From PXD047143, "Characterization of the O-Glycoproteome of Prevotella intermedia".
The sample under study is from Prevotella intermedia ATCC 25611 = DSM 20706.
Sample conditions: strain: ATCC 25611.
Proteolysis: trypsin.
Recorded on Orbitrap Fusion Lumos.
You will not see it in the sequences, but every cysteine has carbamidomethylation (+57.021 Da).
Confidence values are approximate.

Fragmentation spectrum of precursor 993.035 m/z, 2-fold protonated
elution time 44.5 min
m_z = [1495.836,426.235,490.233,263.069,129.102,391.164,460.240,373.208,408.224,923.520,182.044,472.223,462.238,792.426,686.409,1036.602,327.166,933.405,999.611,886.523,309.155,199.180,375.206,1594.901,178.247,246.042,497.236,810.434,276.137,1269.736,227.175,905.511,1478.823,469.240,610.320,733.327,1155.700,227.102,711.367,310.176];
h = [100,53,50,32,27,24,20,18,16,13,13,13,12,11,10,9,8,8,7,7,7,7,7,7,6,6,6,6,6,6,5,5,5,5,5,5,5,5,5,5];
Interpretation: DM(ox)KVPENGVLTVLISPEK
Certainty: very high, 99%
Bonds covered: 10 of 17
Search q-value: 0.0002
Cleavage: one end was not made by the enzyme
Peaks accounted for:
* 129.10 = y1-H2O
* 199.18 = internal LI-CO
* 227.10 = internal PE
* 227.18 = internal LI
* 263.07 = b2
* 276.14 = internal M(ox)K
* 327.17 = b3-CH4SO
* 373.21 = y3
* 375.21 = internal M(ox)KV
* 391.16 = b3
* 426.24 = b4-CH4SO
* 460.24 = y4
* 462.24 = a4
* 472.22 = b4-H2O
* 490.23 = b4
* 497.24 = internal PENGV
* 610.32 = internal PENGVL
* 686.41 = y6
* 886.52 = y8
* 999.61 = y9
* 1155.70 = y11
* 1269.74 = y12
* 1478.82 = y14-NH3
* 1495.84 = y14
* 1594.90 = y15